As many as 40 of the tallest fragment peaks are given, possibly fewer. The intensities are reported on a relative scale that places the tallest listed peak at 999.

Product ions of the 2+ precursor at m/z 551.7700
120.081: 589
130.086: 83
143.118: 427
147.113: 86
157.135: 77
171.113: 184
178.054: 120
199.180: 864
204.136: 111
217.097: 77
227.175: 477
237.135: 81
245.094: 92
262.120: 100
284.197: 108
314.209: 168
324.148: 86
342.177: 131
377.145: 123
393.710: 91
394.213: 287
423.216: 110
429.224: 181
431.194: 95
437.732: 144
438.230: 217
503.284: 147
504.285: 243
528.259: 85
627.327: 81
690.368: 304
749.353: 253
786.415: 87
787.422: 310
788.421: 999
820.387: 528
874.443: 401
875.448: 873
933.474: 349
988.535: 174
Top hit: FNDVVWHVS
Probability correct: 90%
Runners-up: none in contention
Mods: none
Molecular formula: C52H71N13O14
Calculated mass: 1101.5243 Da
Error: +1.0 ppm
Explained intensity: 12%
Bonds covered: 5 of 8
Protein match: Protein SEC13 homolog (SEC13, P55735)
Protein positions: 261-269
Precursor neutral mass: 1101.525 Da
Peptide ends: one end was not made by the enzyme
Order taken from the database: F1-N2, H7-S9
Fragment ions:
120.081	F immonium
342.177	y3
377.145	b3
262.120	b2
245.094	b2-NH3
528.259	y4
627.327	y5

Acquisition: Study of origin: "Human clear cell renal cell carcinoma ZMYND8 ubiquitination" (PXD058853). Biological source: Homo sapiens. The sample: strain: HEK293T; material: cell lysate immunoprecipitate; genotype: overexpression of tagged ZMYND8, ubiquitin and SPOP. Proteins were subjected to digestion with trypsin. The peptides were measured on LTQ Orbitrap Elite. Where isotope peaks gave a fragment's charge, it was converted to its singly charged m/z.